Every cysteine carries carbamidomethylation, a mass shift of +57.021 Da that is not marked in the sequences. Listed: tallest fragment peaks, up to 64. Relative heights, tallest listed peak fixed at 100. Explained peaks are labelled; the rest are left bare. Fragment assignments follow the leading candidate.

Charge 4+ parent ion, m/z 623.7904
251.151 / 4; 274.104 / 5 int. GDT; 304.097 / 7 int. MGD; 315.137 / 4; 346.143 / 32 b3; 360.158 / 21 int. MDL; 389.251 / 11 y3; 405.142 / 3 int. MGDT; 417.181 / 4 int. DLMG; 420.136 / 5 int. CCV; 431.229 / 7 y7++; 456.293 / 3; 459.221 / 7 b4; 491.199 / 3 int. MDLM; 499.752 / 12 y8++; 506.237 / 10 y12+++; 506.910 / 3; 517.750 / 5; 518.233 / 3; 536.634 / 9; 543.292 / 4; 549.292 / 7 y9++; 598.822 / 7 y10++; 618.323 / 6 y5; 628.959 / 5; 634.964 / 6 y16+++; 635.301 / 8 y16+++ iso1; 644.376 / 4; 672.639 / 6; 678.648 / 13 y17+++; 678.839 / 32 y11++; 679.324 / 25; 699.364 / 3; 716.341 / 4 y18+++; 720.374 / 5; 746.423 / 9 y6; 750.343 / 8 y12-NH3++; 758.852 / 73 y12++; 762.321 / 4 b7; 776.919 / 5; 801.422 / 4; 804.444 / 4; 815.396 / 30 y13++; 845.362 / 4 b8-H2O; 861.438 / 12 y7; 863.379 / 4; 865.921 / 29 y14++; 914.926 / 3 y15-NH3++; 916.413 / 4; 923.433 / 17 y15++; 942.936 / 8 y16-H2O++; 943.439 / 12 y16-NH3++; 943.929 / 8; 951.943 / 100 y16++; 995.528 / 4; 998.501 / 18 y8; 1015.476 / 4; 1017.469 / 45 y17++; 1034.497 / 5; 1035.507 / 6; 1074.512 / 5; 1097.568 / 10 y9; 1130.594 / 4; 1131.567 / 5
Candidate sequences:
- VMDLMGDTLCCVVHDKNDLTR (confidence 99%)
Mods: only the fixed ones
Cleavages seen: 15 of 20
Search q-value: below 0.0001
Protein match: Calcineurin-like phosphoesterase domain-containing protein (MXAN_4186, Q1D4R2)
Protein's organism: Myxococcus xanthus
Precursor neutral mass: 2491.132 Da
Residues the ladder does not order: V1-D3, N17-D18, L19-R21

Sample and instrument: Sampled organism(s): Myxococcus xanthus DK 1622. The sample: strain: DK1622 background; material: cells. For digestion, trypsin was used. The measurements used Orbitrap Exploris 480 as the mass spectrometer and HCD for fragmentation.